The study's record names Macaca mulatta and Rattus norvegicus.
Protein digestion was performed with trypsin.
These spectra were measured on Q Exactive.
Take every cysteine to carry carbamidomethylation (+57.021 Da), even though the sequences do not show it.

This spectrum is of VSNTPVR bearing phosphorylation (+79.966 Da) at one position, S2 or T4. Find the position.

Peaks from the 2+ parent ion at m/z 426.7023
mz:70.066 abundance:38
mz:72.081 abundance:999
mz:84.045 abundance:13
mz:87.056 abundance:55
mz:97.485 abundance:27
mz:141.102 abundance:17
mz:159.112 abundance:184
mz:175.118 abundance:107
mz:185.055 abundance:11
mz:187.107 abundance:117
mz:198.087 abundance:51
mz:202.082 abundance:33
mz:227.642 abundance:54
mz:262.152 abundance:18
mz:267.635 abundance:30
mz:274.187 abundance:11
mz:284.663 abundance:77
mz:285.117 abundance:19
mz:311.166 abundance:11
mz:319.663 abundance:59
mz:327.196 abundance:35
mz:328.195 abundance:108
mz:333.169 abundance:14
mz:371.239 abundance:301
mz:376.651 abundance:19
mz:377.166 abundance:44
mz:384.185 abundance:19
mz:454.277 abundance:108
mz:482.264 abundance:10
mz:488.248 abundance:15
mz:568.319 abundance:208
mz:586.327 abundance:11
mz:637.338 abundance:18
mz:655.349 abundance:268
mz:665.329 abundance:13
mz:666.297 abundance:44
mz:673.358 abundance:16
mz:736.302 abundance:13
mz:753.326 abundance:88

b2 at 187.107 and y5 at 666.297: consistent with T4, not with S2. Assigned site T4: VSNT(+79.97)PVR.

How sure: 99%
Labelled peaks:
y1: 175.118
y2: 274.187
y3: 371.239
y5: 666.297
y6: 753.326
y6(2+): 377.166
b2: 187.107
y4-98: 454.277
y4-98(2+): 227.642
y5-98: 568.319
y5-98(2+): 284.663
y6-98: 655.349
y6-17: 736.302
b4-98: 384.185
a2: 159.112
internal SN: 202.082
imm P: 70.066
imm V: 72.081
imm N: 87.056